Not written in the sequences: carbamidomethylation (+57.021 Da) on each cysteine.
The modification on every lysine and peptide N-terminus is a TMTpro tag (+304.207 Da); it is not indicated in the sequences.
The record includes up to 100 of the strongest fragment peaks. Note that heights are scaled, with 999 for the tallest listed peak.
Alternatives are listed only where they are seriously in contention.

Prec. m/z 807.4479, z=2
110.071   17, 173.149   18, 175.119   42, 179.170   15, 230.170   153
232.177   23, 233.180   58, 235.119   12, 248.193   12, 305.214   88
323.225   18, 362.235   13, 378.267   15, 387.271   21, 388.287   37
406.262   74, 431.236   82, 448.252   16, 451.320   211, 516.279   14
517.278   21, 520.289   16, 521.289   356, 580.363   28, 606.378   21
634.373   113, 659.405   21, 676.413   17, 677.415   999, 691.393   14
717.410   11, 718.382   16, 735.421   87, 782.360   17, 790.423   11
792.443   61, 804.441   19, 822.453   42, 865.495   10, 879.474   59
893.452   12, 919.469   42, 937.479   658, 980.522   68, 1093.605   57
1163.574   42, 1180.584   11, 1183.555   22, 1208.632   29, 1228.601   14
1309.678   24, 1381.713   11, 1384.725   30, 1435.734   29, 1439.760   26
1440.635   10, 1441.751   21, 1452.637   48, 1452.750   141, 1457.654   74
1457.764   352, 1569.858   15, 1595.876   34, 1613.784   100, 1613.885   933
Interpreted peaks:
mz,ion
451.32,y1
580.36,y2
677.42,y3
792.44,y4
879.47,y5
980.52,y6
1093.61,y7
1208.63,y8
406.26,b1
521.29,b2
634.37,b3
735.42,b4
822.45,b5
937.48,b6
1163.57,b8
659.41,y3-H2O
431.24,y5-H2O²⁺
717.41,b4-H2O
804.44,b5-H2O
919.47,b6-H2O
378.27,a1
606.38,a3
1613.89,precursor
305.21,intact tag
Call: TDITSDPEK - 99%
Elemental formula: C57[13C]14H118N12[15N]4O25 | Cleavages seen: 8 of 8 | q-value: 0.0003 | Source protein: Ryanodine receptor 2 (RYR2, A0A9F5IKN2) | Location: 3454-3462 | Species: Python bivittatus | Measured neutral mass: 1612.881 Da

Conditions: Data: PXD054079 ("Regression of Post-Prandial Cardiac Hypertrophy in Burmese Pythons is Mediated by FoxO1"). The biological source of the sample is Python bivittatus. Recorded for this sample: material: heart ventricle tissue; mixed: pooled feeding timepoints (TMT multiplex). Protein cleavage by trypsin. Note that the instrument was Q Exactive HF-X. These are deconvoluted peaks, so an ion of higher charge, the precursor included, can appear at its 1+ m/z.